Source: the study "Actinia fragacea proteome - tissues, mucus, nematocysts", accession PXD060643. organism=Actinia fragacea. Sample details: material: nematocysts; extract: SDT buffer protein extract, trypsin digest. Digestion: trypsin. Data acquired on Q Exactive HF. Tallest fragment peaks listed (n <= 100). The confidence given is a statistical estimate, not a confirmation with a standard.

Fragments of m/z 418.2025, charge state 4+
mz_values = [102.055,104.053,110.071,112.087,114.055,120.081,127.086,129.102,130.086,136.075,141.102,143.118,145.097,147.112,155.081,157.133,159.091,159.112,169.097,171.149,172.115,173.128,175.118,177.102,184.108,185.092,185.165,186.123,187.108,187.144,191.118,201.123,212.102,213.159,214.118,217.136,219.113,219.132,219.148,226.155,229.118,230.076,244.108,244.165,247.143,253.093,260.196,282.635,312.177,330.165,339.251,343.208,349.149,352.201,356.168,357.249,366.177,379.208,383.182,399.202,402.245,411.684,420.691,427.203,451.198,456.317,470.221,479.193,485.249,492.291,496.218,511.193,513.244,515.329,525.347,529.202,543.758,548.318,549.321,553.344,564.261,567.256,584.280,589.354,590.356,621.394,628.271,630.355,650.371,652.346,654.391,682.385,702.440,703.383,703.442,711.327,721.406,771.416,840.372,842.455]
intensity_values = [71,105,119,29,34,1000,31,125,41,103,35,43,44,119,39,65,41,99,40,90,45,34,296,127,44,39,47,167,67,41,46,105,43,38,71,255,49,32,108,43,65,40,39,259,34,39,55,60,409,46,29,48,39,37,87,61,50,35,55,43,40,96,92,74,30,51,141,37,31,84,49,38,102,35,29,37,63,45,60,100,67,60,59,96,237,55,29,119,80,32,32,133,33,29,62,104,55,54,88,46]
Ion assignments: imm F (120.081); y(2) (312.177); y(1) (175.118); y(7) 2+ (470.221); imm H (110.071); y(5) (711.327); b(5) (513.244); y(6)-H2O 2+ (411.684); y(6) 2+ (420.691); y(6) (840.372); y(5) 2+ (356.168); y(3) (427.203); imm E (102.055); y(4) (564.261); y(8) 2+ (543.758); y(4) 2+ (282.635); b(6)-NH3 (567.256); b(6) (584.280); b(4) (366.177); b(5)-NH3 (496.218); a(2) (184.108); b(2) (212.102); int(PPGF) (399.202); b(4)-NH3 (349.149); int(EFHD) (529.202); a(5) (485.249); imm R-NH3 (112.087)
Likeliest peptide: NPPGFAFVEFHDHR
Conf.: near certain, 99%
PTMs: none
Formula: C78H104N22O20
Mass error: +0.7 ppm
Intensity explained: 41%
Bonds covered: 11 of 13
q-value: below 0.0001
From protein: Serine/arginine-rich splicing factor 3-like (LOC116306684, A0A6P8IYP0)
Location: 41-54